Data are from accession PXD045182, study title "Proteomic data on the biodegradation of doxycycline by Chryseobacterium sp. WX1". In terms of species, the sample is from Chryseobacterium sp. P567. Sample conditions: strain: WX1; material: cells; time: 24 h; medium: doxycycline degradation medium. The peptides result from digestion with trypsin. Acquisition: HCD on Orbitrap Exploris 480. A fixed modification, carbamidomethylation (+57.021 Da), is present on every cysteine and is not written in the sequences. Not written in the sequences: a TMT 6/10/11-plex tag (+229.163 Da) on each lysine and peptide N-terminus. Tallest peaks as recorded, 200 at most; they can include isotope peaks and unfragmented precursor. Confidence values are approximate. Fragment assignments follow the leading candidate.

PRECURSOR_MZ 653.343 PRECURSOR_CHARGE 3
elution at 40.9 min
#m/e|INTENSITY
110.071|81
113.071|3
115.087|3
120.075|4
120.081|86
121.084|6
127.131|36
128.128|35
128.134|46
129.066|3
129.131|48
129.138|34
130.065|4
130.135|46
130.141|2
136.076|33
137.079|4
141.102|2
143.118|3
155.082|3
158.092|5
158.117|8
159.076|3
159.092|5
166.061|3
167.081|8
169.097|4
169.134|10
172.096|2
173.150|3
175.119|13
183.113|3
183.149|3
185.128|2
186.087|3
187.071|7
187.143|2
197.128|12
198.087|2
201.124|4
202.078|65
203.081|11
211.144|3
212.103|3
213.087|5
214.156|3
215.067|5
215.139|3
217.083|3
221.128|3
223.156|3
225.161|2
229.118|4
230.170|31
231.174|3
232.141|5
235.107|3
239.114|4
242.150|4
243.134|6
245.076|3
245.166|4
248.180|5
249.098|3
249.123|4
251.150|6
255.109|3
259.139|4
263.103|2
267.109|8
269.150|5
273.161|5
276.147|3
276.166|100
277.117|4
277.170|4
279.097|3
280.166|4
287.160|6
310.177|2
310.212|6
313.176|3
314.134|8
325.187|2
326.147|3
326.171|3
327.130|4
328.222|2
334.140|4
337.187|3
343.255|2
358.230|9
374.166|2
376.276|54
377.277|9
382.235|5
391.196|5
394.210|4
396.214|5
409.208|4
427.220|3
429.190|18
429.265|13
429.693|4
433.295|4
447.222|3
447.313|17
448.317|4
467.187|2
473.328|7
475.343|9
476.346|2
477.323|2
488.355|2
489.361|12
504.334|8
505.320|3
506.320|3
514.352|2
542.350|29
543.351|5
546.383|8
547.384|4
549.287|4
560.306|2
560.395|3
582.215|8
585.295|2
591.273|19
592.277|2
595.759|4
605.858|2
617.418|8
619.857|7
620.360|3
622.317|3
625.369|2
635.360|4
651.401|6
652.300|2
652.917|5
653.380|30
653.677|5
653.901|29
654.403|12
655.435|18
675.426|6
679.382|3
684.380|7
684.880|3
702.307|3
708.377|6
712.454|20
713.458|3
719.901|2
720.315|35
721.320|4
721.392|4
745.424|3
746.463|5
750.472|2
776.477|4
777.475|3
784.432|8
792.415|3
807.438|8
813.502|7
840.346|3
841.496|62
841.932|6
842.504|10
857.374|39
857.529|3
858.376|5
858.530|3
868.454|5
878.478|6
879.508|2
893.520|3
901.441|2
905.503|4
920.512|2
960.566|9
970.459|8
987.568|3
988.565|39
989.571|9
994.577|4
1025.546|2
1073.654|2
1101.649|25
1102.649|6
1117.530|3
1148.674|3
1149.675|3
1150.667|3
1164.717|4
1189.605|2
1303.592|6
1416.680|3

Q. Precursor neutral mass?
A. Neutral mass: 1957.007 Da; formula: (m/z − 1.00728) × 3.

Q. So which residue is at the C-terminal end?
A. The residue is arginine (R).

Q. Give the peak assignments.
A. 175.119 [y1+], 276.166 [y2+], 391.196 [y3+], 591.273 [y5+], 720.315 [y6+], 857.374 [y7+], 429.190 [y7++], 970.459 [y8+], 1117.530 [y9+], 1303.592 [y11+], 1416.680 [y12+], 358.230 [b1+], 429.265 [b2+], 542.350 [b3+], 655.435 [b4+], 712.454 [b5+], 841.496 [b6+], 988.565 [b7+], 1101.649 [b8+], 619.857 [b9++], 684.380 [b10++], 719.901 [b11++], 841.932 [b13++], 158.092 [y1-NH3+], 259.139 [y2-NH3+], 374.166 [y3-NH3+], 702.307 [y6-H2O+], 840.346 [y7-NH3+], 514.352 [a3+], 813.502 [a6+], 960.566 [a7+], 1073.654 [a8+], 159.076 [internal GE-CO], 185.128 [internal AL], 187.071 [internal GE], 217.083 [internal N(+0.98)T], 223.156 [internal LH-CO], 239.114 [internal HE-CO], 245.076 [internal EN(+0.98)], 249.098 [internal HE-H2O], 249.123 [internal EF-CO], 251.150 [internal LH], 267.109 [internal HE], 277.117 [internal EF], 334.140 [internal GEF], 447.222 [internal LGEF], 467.187 [internal HEAE], 110.071 [Imm-H], 120.081 [Imm-F], 230.170 [cleaved tag], 127.131 [reporter], 128.128 [reporter], 128.134 [reporter], 129.131 [reporter], 129.138 [reporter], 130.135 [reporter], 130.141 [reporter], 121.084 [Imm-F iso1], 231.174 [cleaved tag iso1], 277.170 [y2+ iso1], 429.693 [y7++ iso1], 543.351 [b3+ iso1], 592.277 [y5+ iso1], 620.360 [b9++ iso1], 684.880 [b10++ iso1], 713.458 [b5+ iso1], 721.320 [y6+ iso1], 842.504 [b6+ iso1], 858.376 [y7+ iso1], 989.571 [b7+ iso1], 1102.649 [b8+ iso1]

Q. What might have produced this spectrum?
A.
1. QALLGEFLHEAEN(+0.98)TR [99%]

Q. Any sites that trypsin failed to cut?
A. It has none.

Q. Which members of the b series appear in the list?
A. b1, b2, b3, b4, b5, b6, b7, b8, b9, b10, b11 and b13.